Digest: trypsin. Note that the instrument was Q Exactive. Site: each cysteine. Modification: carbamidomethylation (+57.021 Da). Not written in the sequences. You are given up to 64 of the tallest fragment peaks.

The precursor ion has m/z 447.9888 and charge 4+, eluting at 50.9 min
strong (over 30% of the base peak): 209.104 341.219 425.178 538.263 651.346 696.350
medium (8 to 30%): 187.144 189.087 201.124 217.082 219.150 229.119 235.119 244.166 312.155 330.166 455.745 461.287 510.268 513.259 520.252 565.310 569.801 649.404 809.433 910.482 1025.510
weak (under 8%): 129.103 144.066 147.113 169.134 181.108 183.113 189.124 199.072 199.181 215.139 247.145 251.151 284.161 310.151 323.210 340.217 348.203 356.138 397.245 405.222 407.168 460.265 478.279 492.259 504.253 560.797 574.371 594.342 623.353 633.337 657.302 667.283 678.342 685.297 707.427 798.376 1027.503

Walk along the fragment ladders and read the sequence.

The neutral mass calculated from the precursor m/z 447.9888 and charge 4+ is 1787.926 Da.

Start at 19.018 (water plus a proton) and follow the y series from the C-terminus:
y1 147.113: +128.095 = K
y2 244.166: +97.053 = P
y3 341.219: +97.053 = P
y4 478.279: +137.060 = H
y5 565.310: +87.031 = S
y6 696.350: +131.040 = M
y7 809.433: +113.083 = L/I
y8 910.482: +101.049 = T
y9 1025.510: +115.028 = D
From the last y ion to the intact peptide (MH+): 763.42 = unidentified residues

Reading from the N-terminal end, the b series starts at a proton (1.007):
b2 209.104: +208.097 = a gap, perhaps A + H
b3 310.151: +101.047 = T
b4 425.178: +115.027 = D
b5 538.263: +113.085 = L/I
b6 651.346: +113.083 = L/I

From b 651.346, y 1025.510 and the neutral mass: 113.08 = L/I

Sequence with mass gaps: (208.097 Da)TDLLLDTLMSHPPK. L stands for leucine or isoleucine, which have the same mass.

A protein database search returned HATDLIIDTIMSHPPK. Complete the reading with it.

The gap of 208.097 is HA, calculated 208.096.
The peptide's calculated mass is 1787.924 Da.

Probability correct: 99%
Marked peaks: 147.113 y1, 244.166 y2, 341.219 y3, 478.279 y4, 565.310 y5, 696.350 y6, 809.433 y7, 405.222 y7++, 910.482 y8, 455.745 y8++, 1025.510 y9, 513.259 y9++, 569.801 y10++, 209.104 b2, 310.151 b3, 425.178 b4, 538.263 b5, 651.346 b6, 129.103 y1-H2O, 323.210 y3-H2O, 460.265 y4-H2O, 678.342 y6-H2O, 504.253 y9-H2O++, 560.797 y10-H2O++, 407.168 b4-H2O, 520.252 b5-H2O, 633.337 b6-H2O, 181.108 a2, 510.268 a5, 623.353 a6, 187.144 int(TI-CO), 189.087 int(TD-CO), 199.072 int(TD-H2O), 201.124 int(DL-CO), 215.139 int(TI), 217.082 int(TD), 229.119 int(DL), 235.119 int(HP), 312.155 int(TDL-H2O), 330.166 int(TDL), 356.138 int(MSH)